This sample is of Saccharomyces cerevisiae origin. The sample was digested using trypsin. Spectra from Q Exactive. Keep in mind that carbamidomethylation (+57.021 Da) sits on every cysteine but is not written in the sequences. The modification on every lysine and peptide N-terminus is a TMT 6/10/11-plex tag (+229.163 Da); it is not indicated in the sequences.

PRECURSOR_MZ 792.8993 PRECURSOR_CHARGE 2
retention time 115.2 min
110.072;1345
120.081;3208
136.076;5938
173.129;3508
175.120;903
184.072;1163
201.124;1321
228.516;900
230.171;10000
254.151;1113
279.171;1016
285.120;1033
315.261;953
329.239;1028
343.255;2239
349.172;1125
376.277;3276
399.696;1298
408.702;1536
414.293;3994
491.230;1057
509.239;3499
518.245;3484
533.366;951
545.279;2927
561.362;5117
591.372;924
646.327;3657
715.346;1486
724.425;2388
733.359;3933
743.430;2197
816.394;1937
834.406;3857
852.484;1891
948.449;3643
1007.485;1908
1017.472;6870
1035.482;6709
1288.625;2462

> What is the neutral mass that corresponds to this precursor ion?
Mass (neutral) 1583.784 Da, computed as (m/z − 1.00728) × 2.

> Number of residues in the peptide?
Residues: 13.

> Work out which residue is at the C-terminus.
The residue is phenylalanine (F).

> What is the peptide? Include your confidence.
GEETSTNSIASIF (confident)

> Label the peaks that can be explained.
230.171: whole tag
1017.472: b8-18
1035.482: b8
733.359: b5
834.406: b6
646.327: b4
948.449: b7
120.081: imm F
545.279: b3
1288.625: b11-18
816.394: b6-18
1007.485: a8
715.346: b5-18
279.171: y2

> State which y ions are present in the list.
y2.

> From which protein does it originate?
Isocitrate dehydrogenase [NADP] (IDP3, P53982), residues 322 to 334 (shared; other genes: 1).

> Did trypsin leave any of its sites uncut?
Missed sites: 0.

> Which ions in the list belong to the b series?
b3, b4, b5, b6, b7 and b8.